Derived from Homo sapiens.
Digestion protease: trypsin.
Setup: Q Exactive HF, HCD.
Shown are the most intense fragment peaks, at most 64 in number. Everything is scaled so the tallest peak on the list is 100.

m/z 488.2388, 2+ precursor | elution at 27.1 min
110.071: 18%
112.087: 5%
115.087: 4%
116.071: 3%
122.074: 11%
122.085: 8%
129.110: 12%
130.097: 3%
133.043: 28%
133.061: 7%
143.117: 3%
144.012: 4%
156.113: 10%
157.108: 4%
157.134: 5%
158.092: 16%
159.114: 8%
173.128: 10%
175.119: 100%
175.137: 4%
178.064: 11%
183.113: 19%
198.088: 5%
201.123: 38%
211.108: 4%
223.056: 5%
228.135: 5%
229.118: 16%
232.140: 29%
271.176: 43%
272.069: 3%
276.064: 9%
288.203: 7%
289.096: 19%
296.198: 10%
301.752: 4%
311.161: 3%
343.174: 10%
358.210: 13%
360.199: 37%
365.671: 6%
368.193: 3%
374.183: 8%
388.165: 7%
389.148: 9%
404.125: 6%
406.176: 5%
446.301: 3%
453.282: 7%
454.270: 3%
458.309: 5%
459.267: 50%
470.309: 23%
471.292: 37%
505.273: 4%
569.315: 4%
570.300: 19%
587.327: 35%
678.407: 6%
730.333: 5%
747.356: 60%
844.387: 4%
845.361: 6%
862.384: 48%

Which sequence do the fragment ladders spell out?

The neutral mass calculated from the precursor m/z 488.2388 and charge 2+ is 974.463 Da.

y series from the C-terminal end, starting value H2O + H+ (19.018):
y1 175.119: +156.101 = R
y2 232.140: +57.021 = G
y3 360.199: +128.059 = Q
y4 459.267: +99.068 = V
y5 587.327: +128.060 = Q
y6 747.356: +160.029 = C(+57.02)
y7 862.384: +115.028 = D
Beyond the last y ion, up to the whole peptide (MH+): 113.09 = L/I

b series, N-terminal end first, starting from the mass of a proton (1.007):
b2 229.118: +228.111 = possibly D + L/I, or E + V, or M + P
b3 389.148: +160.030 = C(+57.02)

Calculated mass 974.460 Da; matched peptide LDC(cam)QVQGR. The steps do not tell L from I, so the letters chosen there are not shown by the ladders.

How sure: confident, 99%
Ions assigned: y1 = 175.119 | y2 = 232.140 | y3 = 360.199 | y4 = 459.267 | y5 = 587.327 | y6 = 747.356 | y6(2+) = 374.183 | y7 = 862.384 | b2 = 229.118 | b3 = 389.148 | y1-H2O = 157.108 | y1-NH3 = 158.092 | y3-NH3 = 343.174 | y5-NH3 = 570.300 | y6-NH3 = 730.333 | y6-NH3(2+) = 365.671 | y7-NH3 = 845.361 | b2-H2O = 211.108 | a2 = 201.123 | internal-QV = 228.135 | internal-DC(cam) = 276.064 | internal-C(cam)Q = 289.096 | internal-C(cam)QV = 388.165 | internal-DC(cam)Q = 404.125 | R-NH3 immonium = 112.087 | C(cam) immonium = 133.043